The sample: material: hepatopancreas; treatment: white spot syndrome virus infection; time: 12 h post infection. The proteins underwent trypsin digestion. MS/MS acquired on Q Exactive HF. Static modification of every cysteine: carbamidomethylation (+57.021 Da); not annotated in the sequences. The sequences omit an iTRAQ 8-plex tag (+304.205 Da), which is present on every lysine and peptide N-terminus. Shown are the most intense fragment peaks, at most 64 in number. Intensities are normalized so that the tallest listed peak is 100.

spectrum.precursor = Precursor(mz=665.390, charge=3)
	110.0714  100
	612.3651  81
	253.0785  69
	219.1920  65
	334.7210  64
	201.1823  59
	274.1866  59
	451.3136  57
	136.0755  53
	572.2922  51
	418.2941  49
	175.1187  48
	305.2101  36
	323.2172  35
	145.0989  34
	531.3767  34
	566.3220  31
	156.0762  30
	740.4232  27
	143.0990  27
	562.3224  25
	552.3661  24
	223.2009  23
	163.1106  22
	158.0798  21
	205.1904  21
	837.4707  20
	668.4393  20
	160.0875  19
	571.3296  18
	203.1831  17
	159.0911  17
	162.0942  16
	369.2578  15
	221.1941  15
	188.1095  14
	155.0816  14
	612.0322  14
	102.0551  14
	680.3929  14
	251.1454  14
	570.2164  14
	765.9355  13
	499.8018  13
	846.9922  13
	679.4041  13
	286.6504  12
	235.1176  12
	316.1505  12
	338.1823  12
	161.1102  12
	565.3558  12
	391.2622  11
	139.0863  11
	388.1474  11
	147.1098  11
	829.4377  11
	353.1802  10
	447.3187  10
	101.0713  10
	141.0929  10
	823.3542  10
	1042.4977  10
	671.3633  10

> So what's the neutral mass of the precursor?
The calculation (m/z − 1.00728) × 3 returns 1993.148 Da.

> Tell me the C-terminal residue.
Residue: lysine (K).

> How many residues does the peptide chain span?
It has 13 residues.

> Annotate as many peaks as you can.
110.0714,H immonium
334.7210,b3++
451.3136,y1
418.2941,b1
305.2101,tag ion
531.3767,b2
740.4232,y4
562.3224,b8-H2O++
552.3661,y2
668.4393,b3
571.3296,b8++
391.2622,b4++

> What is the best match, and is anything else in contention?
1. ILHITDSGIGMTK (0.99)

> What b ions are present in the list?
b1, b2, b3, b4 and b8.

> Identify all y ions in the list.
y1, y2 and y4.

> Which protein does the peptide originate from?
Heat shock protein 83 (GRP94, A0A1R7T362), residues 145 to 157; number of other genes with the same peptide: 2.